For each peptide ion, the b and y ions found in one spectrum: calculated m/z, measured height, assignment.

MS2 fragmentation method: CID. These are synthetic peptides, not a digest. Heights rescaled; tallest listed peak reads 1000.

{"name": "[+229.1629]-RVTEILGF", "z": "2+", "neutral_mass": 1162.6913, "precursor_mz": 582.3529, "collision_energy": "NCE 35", "ions": [[166.086, 20, "y1"], [223.108, 110, "y2"], [336.192, 70, "y3"], [358.219, 460, "b4 2+"], [386.271, 30, "b1"], [414.761, 360, "b5 2+"], [449.276, 40, "y4"], [471.303, 1000, "b6 2+"], [485.340, 80, "b2"], [499.813, 870, "b7 2+"], [715.430, 130, "b4"], [828.514, 280, "b5"], [941.598, 210, "b6"], [998.620, 80, "b7"]]}

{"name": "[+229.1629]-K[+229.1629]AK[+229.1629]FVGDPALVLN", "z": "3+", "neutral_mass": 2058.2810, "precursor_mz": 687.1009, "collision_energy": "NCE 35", "ions": [[581.899, 26, "b4 2+"], [626.387, 105, "y6"], [631.434, 53, "b5 2+"], [659.944, 26, "b6 2+"], [717.458, 1000, "b7 2+"], [801.503, 237, "b9 2+"], [858.045, 711, "b10 2+"], [907.579, 711, "b11 2+"], [964.121, 53, "b12 2+"]]}

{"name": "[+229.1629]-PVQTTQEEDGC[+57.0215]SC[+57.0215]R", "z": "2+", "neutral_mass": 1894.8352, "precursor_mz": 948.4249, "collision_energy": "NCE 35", "ions": [[422.182, 20, "y3"], [426.291, 110, "b2"], [554.350, 140, "b3"], [621.230, 20, "y10 2+"], [639.234, 1000, "y5"], [655.398, 90, "b4"], [735.783, 10, "y12 2+"], [754.261, 120, "y6"], [756.445, 70, "b5"], [883.303, 120, "y7"], [884.504, 160, "b6"], [1012.346, 70, "y8"], [1013.547, 190, "b7"], [1140.404, 40, "y9"], [1142.589, 150, "b8"], [1241.452, 140, "y10"], [1257.616, 790, "b9"], [1314.637, 30, "b10"], [1342.500, 130, "y11"], [1470.558, 70, "y12"], [1474.668, 40, "b11"], [1561.700, 20, "b12"], [1569.627, 30, "y13"], [1721.731, 40, "b13"]]}

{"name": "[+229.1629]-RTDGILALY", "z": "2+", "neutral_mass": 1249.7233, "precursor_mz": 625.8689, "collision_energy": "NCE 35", "ions": [[182.081, 10, "y1"], [295.165, 50, "y2"], [330.187, 30, "b4 2+"], [386.271, 60, "b1"], [443.271, 220, "b6 2+"], [478.790, 40, "b7 2+"], [479.286, 1000, "y4"], [535.332, 980, "b8 2+"], [602.346, 230, "b3"], [659.367, 10, "b4"], [772.451, 60, "b5"], [885.536, 100, "b6"], [956.573, 240, "b7"], [1069.657, 50, "b8"]]}

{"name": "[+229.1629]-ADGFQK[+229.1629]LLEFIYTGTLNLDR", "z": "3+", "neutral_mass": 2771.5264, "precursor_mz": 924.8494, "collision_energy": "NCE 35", "ions": [[301.207, 41, "b1"], [403.230, 14, "y3"], [416.234, 260, "b2"], [473.256, 68, "b3"], [517.273, 41, "y4"], [553.324, 260, "b6 2+"], [609.866, 411, "b7 2+"], [620.324, 41, "b4"], [630.357, 27, "y5"], [666.408, 466, "b8 2+"], [721.370, 27, "y12 2+"], [730.929, 644, "b9 2+"], [731.405, 685, "y6"], [748.383, 55, "b5"], [777.912, 96, "y13 2+"], [788.426, 233, "y7"], [804.464, 1000, "b10 2+"], [861.006, 740, "b11 2+"], [889.474, 247, "y8"], [942.537, 205, "b12 2+"], [993.061, 137, "b13 2+"], [1013.083, 82, "y15 2+"], [1021.572, 82, "b14 2+"], [1052.537, 466, "y9"], [1072.096, 68, "b15 2+"], [1077.112, 27, "y16 2+"], [1105.641, 27, "b6"], [1128.638, 27, "b16 2+"], [1150.646, 55, "y17 2+"], [1165.621, 205, "y10"], [1179.157, 479, "y18 2+"], [1185.659, 68, "b17 2+"], [1218.725, 27, "b7"], [1236.670, 96, "y19 2+"], [1242.201, 41, "b18 2+"], [1299.715, 329, "b19 2+"], [1312.690, 233, "y11"], [1331.809, 27, "b8"], [1441.732, 151, "y12"], [1460.851, 27, "b9"], [1554.816, 55, "y13"], [1607.920, 14, "b10"], [1667.900, 27, "y14"], [1721.004, 14, "b11"]]}

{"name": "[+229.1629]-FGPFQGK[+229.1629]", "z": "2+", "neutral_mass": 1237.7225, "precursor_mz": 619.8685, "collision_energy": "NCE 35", "ions": [[376.276, 110, "y1"], [377.239, 380, "b1"], [433.297, 350, "y2"], [434.260, 360, "b2"], [531.313, 10, "b3"], [561.356, 180, "y3"], [678.381, 120, "b4"], [708.424, 70, "y4"], [805.477, 530, "y5"], [806.440, 240, "b5"], [862.498, 1000, "y6"], [863.461, 170, "b6"]]}

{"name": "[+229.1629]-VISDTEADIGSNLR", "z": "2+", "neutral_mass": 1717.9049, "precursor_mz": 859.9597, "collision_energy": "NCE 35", "ions": [[329.239, 150, "b1"], [442.323, 120, "b2"], [489.278, 10, "y4"], [529.355, 70, "b3"], [644.382, 460, "b4"], [659.383, 1000, "y6"], [745.429, 50, "b5"], [774.410, 40, "y7"], [845.448, 110, "y8"], [874.472, 110, "b6"], [945.509, 60, "b7"], [974.490, 40, "y9"], [1060.536, 780, "b8"], [1075.538, 430, "y10"], [1173.620, 90, "b9"], [1190.565, 60, "y11"], [1230.641, 30, "b10"], [1277.597, 190, "y12"], [1317.674, 10, "b11"], [1390.681, 240, "y13"], [1431.716, 20, "b12"], [1544.801, 40, "b13"]]}

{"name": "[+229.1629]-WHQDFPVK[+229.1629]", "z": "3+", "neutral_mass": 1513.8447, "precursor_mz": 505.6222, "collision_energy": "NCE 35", "ions": [[277.158, 10, "b2 2+"], [286.702, 470, "y3 2+"], [341.187, 130, "b3 2+"], [360.236, 120, "y4 2+"], [376.276, 350, "y1"], [398.701, 920, "b4 2+"], [416.250, 40, "b1"], [472.235, 690, "b5 2+"], [475.344, 320, "y2"], [481.779, 80, "y6 2+"], [520.761, 190, "b6 2+"], [553.308, 160, "b2"], [570.295, 280, "b7 2+"], [572.397, 1000, "y3"], [681.367, 40, "b3"], [719.465, 170, "y4"], [796.394, 70, "b4"], [834.492, 90, "y5"], [943.462, 170, "b5"]]}

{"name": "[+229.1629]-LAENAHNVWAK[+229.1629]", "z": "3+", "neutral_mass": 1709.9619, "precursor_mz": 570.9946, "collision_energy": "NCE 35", "ions": [[343.254, 20, "b1"], [376.276, 160, "y1"], [414.291, 10, "b2"], [433.240, 230, "b6 2+"], [447.313, 310, "y2"], [490.262, 1000, "b7 2+"], [492.285, 80, "y6 2+"], [527.803, 30, "y7 2+"], [539.796, 530, "b8 2+"], [543.334, 80, "b3"], [584.825, 20, "y8 2+"], [632.835, 110, "b9 2+"], [633.392, 750, "y3"], [657.377, 40, "b4"], [668.354, 90, "b10 2+"], [684.865, 30, "y10 2+"], [728.414, 190, "b5"], [732.461, 210, "y4"], [846.503, 130, "y5"], [865.473, 30, "b6"]]}

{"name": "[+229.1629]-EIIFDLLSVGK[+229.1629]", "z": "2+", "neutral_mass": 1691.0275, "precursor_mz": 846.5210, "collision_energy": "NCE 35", "ions": [[359.213, 610, "b1"], [376.276, 180, "y1"], [433.297, 880, "y2"], [472.297, 720, "b2"], [532.366, 360, "y3"], [585.381, 740, "b3"], [619.398, 1000, "y4"], [732.482, 850, "y5"], [847.476, 20, "b5"], [960.560, 980, "b6"], [1073.644, 650, "b7"], [1107.661, 700, "y8"], [1160.676, 210, "b8"], [1220.745, 470, "y9"], [1259.745, 30, "b9"], [1316.766, 120, "b10"], [1333.829, 280, "y10"]]}

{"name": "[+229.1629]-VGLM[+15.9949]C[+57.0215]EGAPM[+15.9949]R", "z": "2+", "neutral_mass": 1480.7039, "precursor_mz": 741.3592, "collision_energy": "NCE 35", "ions": [[329.239, 430, "b1"], [338.658, 120, "y6 2+"], [386.260, 140, "b2"], [419.207, 240, "y3"], [490.244, 40, "y4"], [499.344, 270, "b3"], [547.266, 900, "y5"], [548.733, 140, "y9 2+"], [577.244, 20, "y10 2+"], [646.380, 140, "b4"], [806.410, 50, "b5"], [836.339, 170, "y7"], [935.453, 1000, "b6"], [983.374, 140, "y8"], [992.474, 80, "b7"], [1063.511, 860, "b8"], [1096.458, 60, "y9"], [1153.480, 470, "y10"], [1160.564, 20, "b9"], [1307.599, 120, "b10"]]}

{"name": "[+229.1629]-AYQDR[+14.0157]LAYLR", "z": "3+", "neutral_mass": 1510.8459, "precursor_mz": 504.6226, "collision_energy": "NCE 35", "ions": [[175.119, 100, "y1"], [288.203, 20, "y2"], [301.207, 40, "b1"], [403.256, 1000, "y6 2+"], [439.240, 120, "b5 2+"], [451.266, 90, "y3"], [460.769, 20, "y7 2+"], [464.271, 80, "b2"], [495.782, 40, "b6 2+"], [522.303, 200, "y4"], [524.799, 20, "y8 2+"], [531.301, 210, "b7 2+"], [592.329, 70, "b3"], [606.330, 60, "y9 2+"], [612.832, 790, "b8 2+"], [635.388, 240, "y5"], [669.374, 630, "b9 2+"], [707.356, 490, "b4"], [805.504, 20, "y6"]]}

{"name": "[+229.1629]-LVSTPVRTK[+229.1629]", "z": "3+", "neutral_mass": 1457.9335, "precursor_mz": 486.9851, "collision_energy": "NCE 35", "ions": [[188.642, 28, "y1 2+"], [317.216, 28, "y3 2+"], [343.254, 278, "b1"], [376.276, 472, "y1"], [415.276, 139, "y5 2+"], [442.323, 222, "b2"], [465.800, 222, "y6 2+"], [477.323, 972, "y2"], [491.816, 83, "b7 2+"], [509.316, 194, "y7 2+"], [529.355, 250, "b3"], [542.340, 56, "b8 2+"], [558.851, 889, "y8 2+"], [630.402, 1000, "b4"], [633.424, 56, "y3"], [826.524, 111, "b6"], [829.546, 56, "y5"]]}